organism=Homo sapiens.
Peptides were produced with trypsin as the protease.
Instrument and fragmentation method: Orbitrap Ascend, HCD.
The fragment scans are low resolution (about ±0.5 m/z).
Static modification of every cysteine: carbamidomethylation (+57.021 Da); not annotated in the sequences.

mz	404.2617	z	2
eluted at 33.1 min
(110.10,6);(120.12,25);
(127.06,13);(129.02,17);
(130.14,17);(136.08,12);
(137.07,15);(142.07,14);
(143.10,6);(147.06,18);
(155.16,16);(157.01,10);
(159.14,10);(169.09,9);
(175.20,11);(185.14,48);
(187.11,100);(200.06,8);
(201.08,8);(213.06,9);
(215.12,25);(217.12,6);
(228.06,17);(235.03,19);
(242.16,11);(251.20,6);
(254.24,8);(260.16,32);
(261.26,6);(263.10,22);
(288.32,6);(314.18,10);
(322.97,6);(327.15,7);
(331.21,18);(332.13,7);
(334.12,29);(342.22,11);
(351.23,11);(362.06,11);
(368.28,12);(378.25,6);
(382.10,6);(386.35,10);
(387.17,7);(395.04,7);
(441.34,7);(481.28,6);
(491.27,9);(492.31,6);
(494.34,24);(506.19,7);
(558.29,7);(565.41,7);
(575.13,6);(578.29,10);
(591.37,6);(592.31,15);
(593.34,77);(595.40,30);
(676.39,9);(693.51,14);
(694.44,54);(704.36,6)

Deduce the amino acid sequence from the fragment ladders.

Precursor m/z 404.2617, charge 2+, neutral mass 806.509 Da.

Beginning at water plus a proton (19.018), read the y ions from the C-terminus:
y? 155.16: +136.14 = a stretch of undetermined residues
y? 254.24: +99.08 = V
y? 368.28: +114.04 = N
y? 481.28: +113.00 = L/I
y? 595.40: +114.12 = N
y? 694.44: +99.04 = V
Subtracting the last y ion from MH+: 113.08 = L/I

b-ion ladder, read starting at the N-terminus, from a single proton (1.007):
b2 213.06: +212.05 = a gap (could be D + P, or L/I + V, in either order)
b3 327.15: +114.09 = N

Putting the steps together: LVNLNV[136.14 Da]. This is not a full sequence. Read L as L or I.

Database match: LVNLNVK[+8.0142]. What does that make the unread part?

- K[+8.0142]: calculated 136.109, observed 136.14
The peptide's calculated mass is 806.511 Da.

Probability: 99%
Labelled peaks: 155.16 = y1; 254.24 = y2; 368.28 = y3; 481.28 = y4; 595.40 = y5; 694.44 = y6; 213.06 = b2; 327.15 = b3; 137.07 = y1-H2O; 351.23 = y3-NH3; 185.14 = a2